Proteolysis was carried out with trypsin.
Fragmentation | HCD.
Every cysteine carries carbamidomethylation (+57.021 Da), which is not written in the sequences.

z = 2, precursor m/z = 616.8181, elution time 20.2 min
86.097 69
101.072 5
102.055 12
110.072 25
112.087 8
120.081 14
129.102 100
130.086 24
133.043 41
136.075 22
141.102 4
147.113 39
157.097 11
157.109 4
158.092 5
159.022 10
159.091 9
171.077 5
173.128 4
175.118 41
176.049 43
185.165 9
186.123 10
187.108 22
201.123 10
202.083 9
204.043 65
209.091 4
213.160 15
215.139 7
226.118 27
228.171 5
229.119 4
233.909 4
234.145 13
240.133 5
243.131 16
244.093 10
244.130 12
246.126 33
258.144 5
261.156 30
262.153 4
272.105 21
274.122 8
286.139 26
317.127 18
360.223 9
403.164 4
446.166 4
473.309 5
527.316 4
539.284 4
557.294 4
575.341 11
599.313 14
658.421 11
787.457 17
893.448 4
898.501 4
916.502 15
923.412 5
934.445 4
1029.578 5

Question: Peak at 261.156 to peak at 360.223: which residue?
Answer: The step is 99.067; valine (V) has residue mass 99.068 and matches it.

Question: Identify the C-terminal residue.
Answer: It is lysine (K).

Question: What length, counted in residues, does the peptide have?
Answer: Residue count: 10.

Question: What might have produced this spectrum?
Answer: {"[+43.0058]-CLEEGKLVNK": 0.99}

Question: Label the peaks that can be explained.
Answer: L/I immonium 86.097, E immonium 102.055, y1-H2O 129.102, y1-NH3 130.086, C(cam) immonium 133.043, y1 147.113, a1 176.049, b1 204.043, y2-NH3 244.130, y2 261.156, b2 317.127, y3 360.223, b3 446.166, y4 473.309, y6 658.421, y7 787.457, y8-H2O 898.501, y8 916.502, y9 1029.578